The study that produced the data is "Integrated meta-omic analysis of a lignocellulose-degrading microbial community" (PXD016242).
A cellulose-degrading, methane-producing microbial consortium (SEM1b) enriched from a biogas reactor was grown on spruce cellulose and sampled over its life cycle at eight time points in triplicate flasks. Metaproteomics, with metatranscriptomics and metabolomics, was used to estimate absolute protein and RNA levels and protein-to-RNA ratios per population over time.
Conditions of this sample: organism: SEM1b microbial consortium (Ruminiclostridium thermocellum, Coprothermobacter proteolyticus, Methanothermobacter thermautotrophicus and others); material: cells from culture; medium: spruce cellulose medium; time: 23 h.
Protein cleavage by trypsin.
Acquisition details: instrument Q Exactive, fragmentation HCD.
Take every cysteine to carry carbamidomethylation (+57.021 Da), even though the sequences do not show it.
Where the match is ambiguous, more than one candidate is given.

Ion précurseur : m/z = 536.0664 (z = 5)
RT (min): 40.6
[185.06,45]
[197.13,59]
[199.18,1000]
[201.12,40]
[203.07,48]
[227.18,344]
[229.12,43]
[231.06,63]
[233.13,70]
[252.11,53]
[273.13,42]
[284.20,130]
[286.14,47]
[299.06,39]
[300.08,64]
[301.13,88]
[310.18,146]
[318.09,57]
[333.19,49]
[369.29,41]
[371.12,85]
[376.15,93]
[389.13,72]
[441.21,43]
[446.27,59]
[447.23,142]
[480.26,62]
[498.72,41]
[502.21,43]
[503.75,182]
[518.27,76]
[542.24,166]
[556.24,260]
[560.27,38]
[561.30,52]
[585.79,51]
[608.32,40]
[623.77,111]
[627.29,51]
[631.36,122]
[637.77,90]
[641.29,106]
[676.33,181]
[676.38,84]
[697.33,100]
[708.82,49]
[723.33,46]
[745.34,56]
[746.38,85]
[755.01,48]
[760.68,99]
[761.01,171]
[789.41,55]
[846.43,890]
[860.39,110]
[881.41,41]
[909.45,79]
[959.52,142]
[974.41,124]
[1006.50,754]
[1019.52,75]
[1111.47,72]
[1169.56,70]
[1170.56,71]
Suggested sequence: ILGLDDSALKDNN[Deamidated]HYPYDLAHYK, 40%; else ILGLDDSALKDN[Deamidated]NHYPYDLAHYK, 40%; else ILGLDDSALKDNNHYPYDLAHYK at M+1, 5%
What each peak is (first sequence): 185.06 -> int(DS-H2O), 199.18 -> a2, 201.12 -> int(LD-CO), 203.07 -> int(DS), 227.18 -> b2, 229.12 -> int(LD), 231.06 -> int(DD), 273.13 -> int(HY-CO), 284.20 -> b3, 286.14 -> int(GLD), 300.08 -> int(DDS-H2O), 301.13 -> int(HY), 310.18 -> y2, 318.09 -> int(DDS), 376.15 -> int(PYD), 389.13 -> int(DDSA), 447.23 -> y3, 503.75 -> y8^2, 518.27 -> y4, 560.27 -> int(PYDLA), 631.36 -> y5, 697.33 -> int(PYDLAH), 746.38 -> y6, 760.68 -> y19^3, 761.01 -> y19^3+i, 909.45 -> y7, 1006.50 -> y8, 1169.56 -> y9, 1170.56 -> y9+i